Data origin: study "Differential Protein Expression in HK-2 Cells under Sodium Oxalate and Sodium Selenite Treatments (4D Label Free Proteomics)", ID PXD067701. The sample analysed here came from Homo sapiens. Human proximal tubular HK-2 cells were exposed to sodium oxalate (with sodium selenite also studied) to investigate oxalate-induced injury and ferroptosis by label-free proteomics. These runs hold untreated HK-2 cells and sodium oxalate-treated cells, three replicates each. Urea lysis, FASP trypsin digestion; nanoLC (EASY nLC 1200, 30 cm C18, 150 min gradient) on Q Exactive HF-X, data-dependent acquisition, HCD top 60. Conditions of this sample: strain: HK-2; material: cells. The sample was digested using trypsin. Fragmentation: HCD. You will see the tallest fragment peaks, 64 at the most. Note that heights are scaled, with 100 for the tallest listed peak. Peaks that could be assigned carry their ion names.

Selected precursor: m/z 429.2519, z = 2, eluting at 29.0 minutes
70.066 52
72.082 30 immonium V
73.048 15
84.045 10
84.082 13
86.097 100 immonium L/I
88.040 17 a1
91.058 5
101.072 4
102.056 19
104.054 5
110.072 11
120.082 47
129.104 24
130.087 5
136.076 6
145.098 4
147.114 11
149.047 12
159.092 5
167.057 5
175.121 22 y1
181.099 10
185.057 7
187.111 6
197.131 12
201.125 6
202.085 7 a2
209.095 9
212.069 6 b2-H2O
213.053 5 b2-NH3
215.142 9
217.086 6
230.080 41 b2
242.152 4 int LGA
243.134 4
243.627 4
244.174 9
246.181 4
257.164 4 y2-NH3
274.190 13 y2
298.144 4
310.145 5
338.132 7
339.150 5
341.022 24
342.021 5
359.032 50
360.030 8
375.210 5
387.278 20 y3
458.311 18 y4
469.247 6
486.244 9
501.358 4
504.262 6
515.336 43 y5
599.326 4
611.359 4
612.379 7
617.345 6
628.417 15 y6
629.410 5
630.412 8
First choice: DNLGALVR
Confidence: firm
Modified residues: none
Molecular formula: C36H64N12O12
Theoretical neutral mass: 856.4767 Da
Precursor error: +14.7 ppm
Bonds covered: 6 of 7
Protein: Elongation factor Tu, mitochondrial (TUFM, P49411)
Protein positions: 323-330
Measured neutral mass: 856.489 Da
Termini: one end was not made by the enzyme
Residues the ladder does not order: D1-N2